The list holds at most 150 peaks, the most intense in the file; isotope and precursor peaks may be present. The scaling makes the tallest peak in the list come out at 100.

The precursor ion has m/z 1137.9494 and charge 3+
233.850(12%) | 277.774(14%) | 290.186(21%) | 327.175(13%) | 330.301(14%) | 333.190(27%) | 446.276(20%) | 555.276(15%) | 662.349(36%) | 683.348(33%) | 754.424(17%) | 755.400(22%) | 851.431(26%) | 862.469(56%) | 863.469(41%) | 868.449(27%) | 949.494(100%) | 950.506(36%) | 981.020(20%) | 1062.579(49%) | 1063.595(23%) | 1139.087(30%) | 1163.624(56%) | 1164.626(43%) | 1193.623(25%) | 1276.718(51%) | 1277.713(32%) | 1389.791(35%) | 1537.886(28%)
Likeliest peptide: IQEAQLANPEVPLGSAEQFLLTLSSISELSAR [90%]
Molecular formula: C150H247N39O51; Cleavages seen: 12 of 31; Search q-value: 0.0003; Measured neutral mass: 3410.826 Da; Order taken from the database: I1-A7, P9-V11, P12-F19, S25-I26, S27-E28, S30-R32
Annotation:
  333.190 y3
  446.276 y4
  555.276 internal PLGSAE
  662.349 y6
  754.424 b7
  851.431 b8-NH3
  862.469 y8
  863.469 y8+i
  868.449 b8
  949.494 y9
  1062.579 y10
  1163.624 y11
  1164.626 y11+i
  1193.623 b11
  1276.718 y12
  1277.713 y12+i
  1389.791 y13

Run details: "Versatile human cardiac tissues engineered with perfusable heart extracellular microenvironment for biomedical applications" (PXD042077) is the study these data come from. Species of origin: Sus scrofa domesticus. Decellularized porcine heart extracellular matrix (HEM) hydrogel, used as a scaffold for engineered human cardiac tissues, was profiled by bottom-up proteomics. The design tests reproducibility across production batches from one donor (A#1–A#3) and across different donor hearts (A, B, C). Experimental condition: material: decellularized heart extracellular matrix hydrogel. Cleaved with trypsin. Run on Q Exactive HF, fragmented with HCD.